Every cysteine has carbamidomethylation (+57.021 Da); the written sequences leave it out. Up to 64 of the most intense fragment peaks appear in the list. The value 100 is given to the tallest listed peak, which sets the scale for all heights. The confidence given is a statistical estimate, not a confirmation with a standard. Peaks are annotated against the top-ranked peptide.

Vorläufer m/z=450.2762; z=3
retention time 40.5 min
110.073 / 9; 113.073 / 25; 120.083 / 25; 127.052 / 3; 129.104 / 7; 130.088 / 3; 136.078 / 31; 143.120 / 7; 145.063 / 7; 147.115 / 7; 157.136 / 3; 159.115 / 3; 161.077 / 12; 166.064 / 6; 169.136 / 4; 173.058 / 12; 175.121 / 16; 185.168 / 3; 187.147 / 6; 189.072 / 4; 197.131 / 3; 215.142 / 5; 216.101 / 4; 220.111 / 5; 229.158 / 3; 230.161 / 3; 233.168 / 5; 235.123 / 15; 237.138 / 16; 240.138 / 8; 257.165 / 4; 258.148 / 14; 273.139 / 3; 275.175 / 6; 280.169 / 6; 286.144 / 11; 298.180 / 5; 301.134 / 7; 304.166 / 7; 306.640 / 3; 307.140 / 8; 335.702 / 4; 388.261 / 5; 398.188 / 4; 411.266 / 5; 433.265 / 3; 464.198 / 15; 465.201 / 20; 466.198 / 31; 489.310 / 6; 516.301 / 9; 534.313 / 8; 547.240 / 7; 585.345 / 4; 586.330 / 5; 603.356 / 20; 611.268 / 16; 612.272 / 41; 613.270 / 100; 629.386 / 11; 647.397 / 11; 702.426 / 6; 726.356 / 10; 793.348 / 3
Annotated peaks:
y5: 603.356
b2: 237.138
y2-NH3: 258.148
b6: 647.397
b6-H2O: 629.386
b5-H2O: 516.301
immonium H: 110.073
b5: 534.313
y1-H2O: 129.104
y1: 147.115
y2: 275.175
y4: 489.310
int(PVT-H2O): 280.169
y6: 702.426
y5-NH3: 586.330
int(PVT): 298.180
y3: 388.261
int(PVTL): 411.266
y2-H2O: 257.165
y5-H2O: 585.345
b4: 433.265
y1-NH3: 130.088
Suggested sequence: VHPVTLVNTLQK - high
Chemical formula: C61H105N17O17
Mass error: +14.3 ppm
Intensity explained: 25%
Bonds covered: 9 of 11
Measured neutral mass: 1347.807 Da
Residues whose order the peaks leave open: V1-H2, P3-V4

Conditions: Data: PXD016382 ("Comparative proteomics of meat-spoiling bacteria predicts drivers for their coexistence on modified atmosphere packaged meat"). Conditions of this sample: material: bacterial cells; medium: meat simulation medium; time: exponential growth phase. Proteins were subjected to digestion with trypsin. Setup: Q Exactive HF-X, HCD.